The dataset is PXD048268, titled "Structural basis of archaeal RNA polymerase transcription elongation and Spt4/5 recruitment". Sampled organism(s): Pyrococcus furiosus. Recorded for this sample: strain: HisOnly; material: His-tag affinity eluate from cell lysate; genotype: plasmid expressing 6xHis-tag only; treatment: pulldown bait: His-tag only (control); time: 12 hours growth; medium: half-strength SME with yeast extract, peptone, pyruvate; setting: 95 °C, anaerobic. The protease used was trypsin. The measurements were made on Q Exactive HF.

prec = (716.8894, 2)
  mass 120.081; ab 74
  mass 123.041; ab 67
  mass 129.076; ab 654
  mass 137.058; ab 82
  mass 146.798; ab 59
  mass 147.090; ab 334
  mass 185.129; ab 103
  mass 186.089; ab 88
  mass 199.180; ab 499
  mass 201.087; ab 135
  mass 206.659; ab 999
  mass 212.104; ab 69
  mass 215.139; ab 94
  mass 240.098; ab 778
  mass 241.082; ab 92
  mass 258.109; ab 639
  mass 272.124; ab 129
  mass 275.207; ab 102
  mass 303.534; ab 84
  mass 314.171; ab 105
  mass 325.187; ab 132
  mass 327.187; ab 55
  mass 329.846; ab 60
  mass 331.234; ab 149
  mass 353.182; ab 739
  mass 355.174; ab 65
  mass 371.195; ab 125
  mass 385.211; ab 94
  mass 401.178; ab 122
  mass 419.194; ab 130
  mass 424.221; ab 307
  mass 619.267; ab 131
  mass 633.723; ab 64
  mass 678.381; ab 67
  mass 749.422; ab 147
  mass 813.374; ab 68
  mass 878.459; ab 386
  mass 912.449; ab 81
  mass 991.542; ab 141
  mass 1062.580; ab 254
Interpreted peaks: b2-H2O (240.098); b3-H2O (353.182); b2 (258.109); y8 (878.459); b4-H2O (424.221); y10 (1062.580); y3 (331.234); y7 (749.422); y9 (991.542); internal EA (201.087); internal EAFA (419.194); internal AEA (272.124); b3 (371.195); internal AIE (314.171); internal LA (185.129); internal AIEA (385.211); b2-NH3 (241.082); imm. F (120.081); y6 (678.381)
Assignment: EQLAIEAFAEALK
Estimated confidence: very strong
Molecular formula: C65H105N15O21
Mass error: +2.3 ppm
Explained intensity: 54%
Backbone bonds with an ion: 7 of 12
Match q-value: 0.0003
From protein: Thermosome subunit (PFDSM3638_09940, A0A5C0XS07)
Residues the ladder does not order: E1-Q2, F8-E10, A11-K13